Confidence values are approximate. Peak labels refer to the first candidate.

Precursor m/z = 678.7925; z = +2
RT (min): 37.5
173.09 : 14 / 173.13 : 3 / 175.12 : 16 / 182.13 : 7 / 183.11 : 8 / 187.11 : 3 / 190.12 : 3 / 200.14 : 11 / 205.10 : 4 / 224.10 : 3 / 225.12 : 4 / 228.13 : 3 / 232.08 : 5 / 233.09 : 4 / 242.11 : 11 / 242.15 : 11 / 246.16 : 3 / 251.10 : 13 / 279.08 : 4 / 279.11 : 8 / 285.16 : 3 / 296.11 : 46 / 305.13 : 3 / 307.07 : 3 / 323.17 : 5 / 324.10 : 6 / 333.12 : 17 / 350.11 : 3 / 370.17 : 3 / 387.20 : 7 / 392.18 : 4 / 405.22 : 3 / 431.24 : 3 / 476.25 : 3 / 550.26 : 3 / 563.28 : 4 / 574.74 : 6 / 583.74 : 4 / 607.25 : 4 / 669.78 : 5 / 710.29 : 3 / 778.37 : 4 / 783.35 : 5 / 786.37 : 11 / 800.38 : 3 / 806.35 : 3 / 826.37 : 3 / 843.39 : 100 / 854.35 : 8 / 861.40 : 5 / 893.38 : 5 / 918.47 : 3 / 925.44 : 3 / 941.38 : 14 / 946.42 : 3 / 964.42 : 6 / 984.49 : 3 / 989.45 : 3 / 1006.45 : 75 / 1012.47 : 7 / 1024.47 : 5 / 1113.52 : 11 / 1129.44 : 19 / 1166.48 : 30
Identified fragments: 175.12 = y1, 387.20 = y3, 550.26 = y4, 710.29 = y5, 854.35 = y7, 941.38 = y8, 1129.44 = y10, 228.13 = b2, 285.16 = b3, 370.17 = y3-NH3, 200.14 = a2, 669.78 = prec-H2O++
Best match: QVGMSGSC[+57.0215]YPDR
Match confidence: 99%
PTMs: carbamidomethylation on C8 | Molecular formula: C54H85N17O20S2 | Cleavages seen: 8 of 11 | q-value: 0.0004

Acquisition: Protease: trypsin. Which instrument? Q Exactive.